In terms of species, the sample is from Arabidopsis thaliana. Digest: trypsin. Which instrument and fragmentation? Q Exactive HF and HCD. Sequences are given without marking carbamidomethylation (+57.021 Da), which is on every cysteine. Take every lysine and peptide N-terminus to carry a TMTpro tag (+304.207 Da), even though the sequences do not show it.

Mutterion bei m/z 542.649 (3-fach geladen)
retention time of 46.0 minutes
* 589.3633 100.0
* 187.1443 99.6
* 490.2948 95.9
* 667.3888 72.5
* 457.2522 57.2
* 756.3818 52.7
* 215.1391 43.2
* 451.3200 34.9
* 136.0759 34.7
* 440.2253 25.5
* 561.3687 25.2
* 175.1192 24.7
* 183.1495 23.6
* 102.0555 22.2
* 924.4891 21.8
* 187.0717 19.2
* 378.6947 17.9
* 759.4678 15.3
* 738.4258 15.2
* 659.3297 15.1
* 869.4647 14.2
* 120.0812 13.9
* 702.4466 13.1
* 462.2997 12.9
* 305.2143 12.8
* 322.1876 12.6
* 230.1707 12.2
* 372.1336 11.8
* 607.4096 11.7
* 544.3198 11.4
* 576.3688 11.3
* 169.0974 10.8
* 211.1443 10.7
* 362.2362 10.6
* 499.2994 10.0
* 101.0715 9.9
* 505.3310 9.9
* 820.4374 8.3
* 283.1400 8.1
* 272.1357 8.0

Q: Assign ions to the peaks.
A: b3 = 589.3633; b2 = 490.2948; y6 = 667.3888; y4 = 457.2522; y4-NH3 = 440.2253; a3 = 561.3687; y1 = 175.1192; internal PL-CO = 183.1495; Imm-E = 102.0555; y9 = 924.4891; internal GE = 187.0717; b5 = 759.4678; y7 = 738.4258; b4 = 702.4466; a2 = 462.2997; tag ion = 305.2143; internal AP = 169.0974; internal PL = 211.1443; b1 = 362.2362; Imm-Q = 101.0715; internal PAN = 283.1400; y2-NH3 = 272.1357

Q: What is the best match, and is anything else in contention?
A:
1) GQVIGEAPLPANR, probability 99%

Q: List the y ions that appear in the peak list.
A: y1, y4, y6, y7 and y9.